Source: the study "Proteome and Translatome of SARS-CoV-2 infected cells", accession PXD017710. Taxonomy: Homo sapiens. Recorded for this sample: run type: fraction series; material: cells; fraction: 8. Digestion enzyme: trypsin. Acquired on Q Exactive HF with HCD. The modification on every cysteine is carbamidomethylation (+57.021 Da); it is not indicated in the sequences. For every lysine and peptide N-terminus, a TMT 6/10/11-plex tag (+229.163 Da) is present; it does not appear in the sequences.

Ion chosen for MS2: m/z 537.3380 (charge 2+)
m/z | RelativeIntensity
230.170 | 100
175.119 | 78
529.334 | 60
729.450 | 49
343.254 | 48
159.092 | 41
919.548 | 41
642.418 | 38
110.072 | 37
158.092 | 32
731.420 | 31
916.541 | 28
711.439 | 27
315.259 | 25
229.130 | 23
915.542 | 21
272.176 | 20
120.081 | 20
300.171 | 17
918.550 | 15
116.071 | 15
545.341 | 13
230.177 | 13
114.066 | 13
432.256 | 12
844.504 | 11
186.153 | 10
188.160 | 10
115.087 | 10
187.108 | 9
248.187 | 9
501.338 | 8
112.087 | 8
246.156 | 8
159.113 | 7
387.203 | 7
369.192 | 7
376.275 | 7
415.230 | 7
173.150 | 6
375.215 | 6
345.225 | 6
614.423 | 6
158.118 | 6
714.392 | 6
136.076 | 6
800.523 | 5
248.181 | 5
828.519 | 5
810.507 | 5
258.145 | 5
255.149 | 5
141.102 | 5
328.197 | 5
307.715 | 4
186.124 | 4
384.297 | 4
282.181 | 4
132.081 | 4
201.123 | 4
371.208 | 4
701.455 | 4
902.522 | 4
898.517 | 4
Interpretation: LWISVAR, 0.99
Mass error: +1.7 ppm
Explained intensity: 69%
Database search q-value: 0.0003
Measured neutral mass: 1072.661 Da
Order not shown by the fragments: none
What each peak is:
* 112.087 = imm. R-NH3
* 158.092 = y_1-NH3
* 159.092 = imm. W
* 159.113 = int. SV-CO
* 175.119 = y_1
* 187.108 = int. SV
* 201.123 = int. IS
* 229.130 = y_2-NH3
* 230.170 = cleaved tag
* 246.156 = y_2
* 258.145 = int. SVA
* 272.176 = int. WI-CO
* 300.171 = int. WI
* 315.259 = a_1
* 328.197 = y_3-NH3
* 343.254 = b_1
* 345.225 = y_3
* 369.192 = int. WIS-H2O
* 387.203 = int. WIS
* 415.230 = y_4-NH3
* 432.256 = y_4
* 501.338 = a_2
* 529.334 = b_2
* 545.341 = y_5
* 614.423 = a_3
* 642.418 = b_3
* 701.455 = a_4
* 711.439 = b_4-H2O
* 714.392 = y_6-NH3
* 729.450 = b_4
* 731.420 = y_6
* 800.523 = a_5
* 810.507 = b_5-H2O
* 828.519 = b_5